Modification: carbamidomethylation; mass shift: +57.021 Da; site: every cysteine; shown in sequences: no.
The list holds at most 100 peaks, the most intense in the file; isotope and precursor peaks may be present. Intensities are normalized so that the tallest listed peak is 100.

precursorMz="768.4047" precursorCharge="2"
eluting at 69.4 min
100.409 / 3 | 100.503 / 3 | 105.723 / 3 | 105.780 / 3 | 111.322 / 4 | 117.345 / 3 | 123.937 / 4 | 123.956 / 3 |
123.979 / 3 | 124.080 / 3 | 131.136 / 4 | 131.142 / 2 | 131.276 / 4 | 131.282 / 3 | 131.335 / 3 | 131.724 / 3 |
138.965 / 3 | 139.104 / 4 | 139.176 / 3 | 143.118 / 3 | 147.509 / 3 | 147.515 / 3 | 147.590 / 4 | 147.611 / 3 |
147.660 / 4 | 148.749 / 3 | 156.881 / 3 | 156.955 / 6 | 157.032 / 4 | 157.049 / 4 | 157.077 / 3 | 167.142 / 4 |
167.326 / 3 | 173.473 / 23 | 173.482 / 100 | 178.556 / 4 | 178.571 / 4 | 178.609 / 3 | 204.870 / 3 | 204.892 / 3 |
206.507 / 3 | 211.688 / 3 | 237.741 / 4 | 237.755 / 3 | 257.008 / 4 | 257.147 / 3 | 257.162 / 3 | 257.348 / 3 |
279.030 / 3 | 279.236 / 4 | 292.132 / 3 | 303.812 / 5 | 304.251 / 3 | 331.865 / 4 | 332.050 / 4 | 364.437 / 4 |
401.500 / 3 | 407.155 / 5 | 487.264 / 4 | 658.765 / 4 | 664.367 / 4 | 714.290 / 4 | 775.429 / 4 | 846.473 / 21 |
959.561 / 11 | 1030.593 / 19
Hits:
1. AYGDVAIAASDTIIR - 90%
Calculated mass: 1534.7991 Da
Precursor mass error: -2.8 ppm
Matched intensity: 16%
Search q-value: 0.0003
From protein: Uncharacterized protein (DVU_2464, Q728Y8)
Taxon: Nitratidesulfovibrio vulgaris
Order not fixed by the main ion series: A1-G3, A9-R15
Labelled peaks:
| m/z | ion |
|---|---|
| 292.132 | b3 |
| 407.155 | b4 |
| 775.429 | y7 |
| 846.473 | y8 |
| 959.561 | y9 |
| 1030.593 | y10 |

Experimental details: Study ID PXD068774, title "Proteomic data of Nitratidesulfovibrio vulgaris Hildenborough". The biological source of the sample is Nitratidesulfovibrio vulgaris str. Hildenborough. Conditions of this sample: strain: Hildenborough DSM 644; material: whole cell pellet; treatment: no sulfamethoxazole; dose: 0 µM; medium: hydrogen, acetate, sulfate; time: day 31, late stationary phase; extract: tryptic digest of crude extract. Protease for the digest: trypsin. Instrument used: Orbitrap Fusion. Fragmentation used: HCD.